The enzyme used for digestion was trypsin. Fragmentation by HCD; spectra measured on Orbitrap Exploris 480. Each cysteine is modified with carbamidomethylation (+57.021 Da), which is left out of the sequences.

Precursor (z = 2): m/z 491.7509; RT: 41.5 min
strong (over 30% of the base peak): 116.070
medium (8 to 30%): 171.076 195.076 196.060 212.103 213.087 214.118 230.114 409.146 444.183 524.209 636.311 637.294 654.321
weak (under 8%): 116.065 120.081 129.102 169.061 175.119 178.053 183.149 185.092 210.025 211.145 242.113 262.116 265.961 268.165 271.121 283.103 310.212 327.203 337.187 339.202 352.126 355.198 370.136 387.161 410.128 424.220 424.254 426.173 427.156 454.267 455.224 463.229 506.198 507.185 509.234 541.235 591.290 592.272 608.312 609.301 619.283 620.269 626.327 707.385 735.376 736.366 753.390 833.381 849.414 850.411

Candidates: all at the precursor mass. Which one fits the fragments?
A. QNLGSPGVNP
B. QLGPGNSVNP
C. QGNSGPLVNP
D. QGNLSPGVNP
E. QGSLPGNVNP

C.

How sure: 99%
Matched peaks:
116.070 → y1
169.061 → b2-NH3
183.149 → int. PL-CO
211.145 → int. PL
212.103 → y2-H2O
213.087 → y2-NH3
214.118 → int. VN
230.114 → y2
242.113 → int. SGP
268.165 → int. GPL
283.103 → b3-NH3
310.212 → int. PLV
327.203 → int. LVN
355.198 → int. SGPL
370.136 → b4-NH3
387.161 → b4
424.254 → y4-H2O
426.173 → b5-H2O
427.156 → b5-NH3
444.183 → b5
524.209 → b6-NH3
541.235 → b6
626.327 → a7
636.311 → b7-H2O
637.294 → b7-NH3
654.321 → b7
735.376 → b8-H2O
736.366 → b8-NH3
753.390 → b8
849.414 → b9-H2O
850.411 → b9-NH3